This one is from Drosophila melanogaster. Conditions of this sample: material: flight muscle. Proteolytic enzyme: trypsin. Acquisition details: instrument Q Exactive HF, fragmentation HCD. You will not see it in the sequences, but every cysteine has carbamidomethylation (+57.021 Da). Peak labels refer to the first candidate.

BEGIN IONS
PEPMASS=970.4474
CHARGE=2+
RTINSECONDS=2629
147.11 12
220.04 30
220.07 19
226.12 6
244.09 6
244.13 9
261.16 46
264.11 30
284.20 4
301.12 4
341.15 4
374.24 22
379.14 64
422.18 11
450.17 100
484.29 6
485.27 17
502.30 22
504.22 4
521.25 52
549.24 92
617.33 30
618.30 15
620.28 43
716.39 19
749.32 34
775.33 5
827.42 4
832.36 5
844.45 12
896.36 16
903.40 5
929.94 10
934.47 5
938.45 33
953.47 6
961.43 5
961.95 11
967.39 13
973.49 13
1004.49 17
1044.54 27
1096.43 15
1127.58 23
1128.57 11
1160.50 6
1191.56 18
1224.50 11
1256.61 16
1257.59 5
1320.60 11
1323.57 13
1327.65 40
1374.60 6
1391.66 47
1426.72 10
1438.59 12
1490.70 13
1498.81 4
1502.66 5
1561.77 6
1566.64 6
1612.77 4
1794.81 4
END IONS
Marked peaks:
ion	m/z
y1	147.11
y2-NH3	244.13
y2	261.16
internal NDA	301.12
y3	374.24
y4-H2O	484.29
y4-NH3	485.27
y4	502.30
y5	617.33
y6	716.39
y7-NH3	827.42
y7	844.45
b8	896.36
prec-H2O²⁺	961.43
prec-NH3²⁺	961.95
b9	967.39
y8	973.49
y9	1044.54
b10	1096.43
b11	1224.50
b12	1323.57
b13	1438.59
b14	1566.64
Possible sequences:
1. (fo)-HNDAVAEMAEQVDQLNK | 0.55
Neutral mass: 1938.880 Da